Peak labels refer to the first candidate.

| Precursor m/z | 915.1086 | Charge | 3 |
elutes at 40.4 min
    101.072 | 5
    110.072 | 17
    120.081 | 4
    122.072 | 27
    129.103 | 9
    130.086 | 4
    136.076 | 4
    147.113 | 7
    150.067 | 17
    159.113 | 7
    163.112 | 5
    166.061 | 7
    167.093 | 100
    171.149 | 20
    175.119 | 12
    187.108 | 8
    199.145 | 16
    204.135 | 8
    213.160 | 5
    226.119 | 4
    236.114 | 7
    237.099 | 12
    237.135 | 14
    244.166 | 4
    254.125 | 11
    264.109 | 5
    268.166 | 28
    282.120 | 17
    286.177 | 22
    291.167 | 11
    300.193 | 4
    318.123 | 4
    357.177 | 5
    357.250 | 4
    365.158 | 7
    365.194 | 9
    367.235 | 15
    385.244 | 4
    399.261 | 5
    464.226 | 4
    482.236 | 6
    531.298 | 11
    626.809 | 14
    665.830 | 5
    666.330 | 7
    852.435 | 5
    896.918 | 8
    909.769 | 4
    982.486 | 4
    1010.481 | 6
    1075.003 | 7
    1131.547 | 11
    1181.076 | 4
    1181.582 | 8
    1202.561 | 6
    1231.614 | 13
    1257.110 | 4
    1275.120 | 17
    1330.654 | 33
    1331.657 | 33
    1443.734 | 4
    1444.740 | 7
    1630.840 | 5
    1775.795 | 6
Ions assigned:
y1 +R: 175.119
y6: 852.435
y9 2+ +RDE: 626.809
y14 2+: 896.918
y16 2+ +NL: 1010.481
y17 2+ +E: 1075.003
y18 2+ +L: 1131.547
y19 2+ +V: 1181.076
y20 2+ +T: 1231.614
y21 2+ +S: 1275.120
b2 +[+57.0215]-HS: 282.120
b4 +TV: 482.236
y2-NH3: 318.123
y14-NH3: 1775.795
b2-H2O: 264.109
b3-H2O: 365.158
b4-H2O: 464.226
a1: 167.093
a2: 254.125
int LEN: 357.177
Imm-Q: 101.072
Imm-H: 110.072
Imm-Y: 136.076
y19 2+ isotope: 1181.582
Ranked matches:
- [+57.0215]-HSTVLENLPQEADRDEYQLLC[+57.0215]R (less likely, 25%)
- H[+57.0215]STVLENLPQEADRDEYQLLC[+57.0215]R (less likely, 15%)

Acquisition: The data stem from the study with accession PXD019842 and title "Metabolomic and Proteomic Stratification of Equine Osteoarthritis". Source species: Equus caballus. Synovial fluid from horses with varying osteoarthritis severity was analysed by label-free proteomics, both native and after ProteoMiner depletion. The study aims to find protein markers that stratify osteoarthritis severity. Sample conditions: material: synovial fluid; extract: native (no depletion). Proteins were cut into peptides with trypsin. The measurements were made on Q Exactive.